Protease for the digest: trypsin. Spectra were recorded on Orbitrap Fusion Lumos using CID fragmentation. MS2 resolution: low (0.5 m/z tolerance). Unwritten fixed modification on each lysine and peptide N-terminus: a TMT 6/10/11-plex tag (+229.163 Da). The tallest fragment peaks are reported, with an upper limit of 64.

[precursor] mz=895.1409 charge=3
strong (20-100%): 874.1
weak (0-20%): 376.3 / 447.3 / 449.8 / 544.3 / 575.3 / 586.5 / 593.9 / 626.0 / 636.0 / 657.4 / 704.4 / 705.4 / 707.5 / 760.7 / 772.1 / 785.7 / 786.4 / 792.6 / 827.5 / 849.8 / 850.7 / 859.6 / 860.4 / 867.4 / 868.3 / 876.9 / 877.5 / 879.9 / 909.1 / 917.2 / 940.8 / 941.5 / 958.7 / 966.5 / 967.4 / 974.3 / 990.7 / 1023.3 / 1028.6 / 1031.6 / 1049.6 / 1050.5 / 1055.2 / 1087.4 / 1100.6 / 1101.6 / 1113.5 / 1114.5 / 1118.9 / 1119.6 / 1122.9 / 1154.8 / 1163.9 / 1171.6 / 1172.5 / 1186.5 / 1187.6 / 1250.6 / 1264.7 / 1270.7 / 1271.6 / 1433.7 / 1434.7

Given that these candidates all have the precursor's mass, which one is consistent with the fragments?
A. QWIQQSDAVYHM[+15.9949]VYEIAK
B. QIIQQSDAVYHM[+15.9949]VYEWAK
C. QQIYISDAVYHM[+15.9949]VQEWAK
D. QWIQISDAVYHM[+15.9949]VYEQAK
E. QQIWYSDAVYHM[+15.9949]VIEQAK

Which one? D, QWIQISDAVYHM[+15.9949]VYEQAK. The number of matched b and y ions is 10 for A, 11 for B, 5 for C, 26 for D and 11 for E.

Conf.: firm
What each peak is: 376.3 y1, 447.3 y2, 575.3 y3, 704.4 y4, 867.4 y5, 966.5 y6, 1113.5 y7, 1250.6 y8, 707.5 y9²⁺, 792.6 y11²⁺, 544.3 b2, 657.4 b3, 1100.6 b7, 1171.6 b8, 1270.7 b9, 636.0 b9²⁺, 1433.7 b10, 859.6 b12²⁺, 909.1 b13²⁺, 1055.2 b15²⁺, 705.4 y4+i, 1101.6 b7+i, 1114.5 y7+i, 1172.5 b8+i, 1271.6 b9+i, 1434.7 b10+i